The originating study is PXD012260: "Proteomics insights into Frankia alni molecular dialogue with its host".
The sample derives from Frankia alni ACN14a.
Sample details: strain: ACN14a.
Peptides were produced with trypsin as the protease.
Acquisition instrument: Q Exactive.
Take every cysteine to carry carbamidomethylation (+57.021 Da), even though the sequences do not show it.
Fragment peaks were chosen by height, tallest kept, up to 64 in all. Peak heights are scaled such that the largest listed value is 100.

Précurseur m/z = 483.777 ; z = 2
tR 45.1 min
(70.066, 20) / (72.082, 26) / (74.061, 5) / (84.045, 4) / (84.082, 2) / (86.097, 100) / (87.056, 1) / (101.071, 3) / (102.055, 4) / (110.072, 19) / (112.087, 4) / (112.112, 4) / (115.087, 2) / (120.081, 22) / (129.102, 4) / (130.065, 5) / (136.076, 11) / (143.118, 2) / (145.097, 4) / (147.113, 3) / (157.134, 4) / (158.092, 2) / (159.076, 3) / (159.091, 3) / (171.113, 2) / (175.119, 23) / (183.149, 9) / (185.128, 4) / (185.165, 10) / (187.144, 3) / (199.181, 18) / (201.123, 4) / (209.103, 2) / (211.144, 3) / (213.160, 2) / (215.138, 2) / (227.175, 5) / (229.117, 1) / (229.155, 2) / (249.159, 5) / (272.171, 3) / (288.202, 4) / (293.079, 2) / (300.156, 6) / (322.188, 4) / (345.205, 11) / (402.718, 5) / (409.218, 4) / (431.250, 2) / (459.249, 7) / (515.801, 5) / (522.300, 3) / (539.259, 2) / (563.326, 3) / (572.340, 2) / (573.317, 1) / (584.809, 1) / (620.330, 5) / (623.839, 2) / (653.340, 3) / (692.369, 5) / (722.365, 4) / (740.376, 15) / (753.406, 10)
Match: LLSMIYAR [0.99]
Monoisotopic mass: 965.5368 Da | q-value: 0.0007 | Protein: ArsR-family transcriptional regulator (FRAAL3368, Q0RKE6) | Position in protein: 67-74 | Protein's organism: Frankia alni | Precursor neutral mass: 965.539 Da | Order not fixed by the main ion series: Y6-A7
Annotation: 86.097: immonium L/I, 112.087: immonium R-NH3, 136.076: immonium Y, 158.092: y_1-NH3, 175.119: y_1, 199.181: a_2, 201.123: int. LS, 227.175: b_2, 409.218: y_3, 522.300: y_4, 653.340: y_5, 722.365: y_6-H2O, 740.376: y_6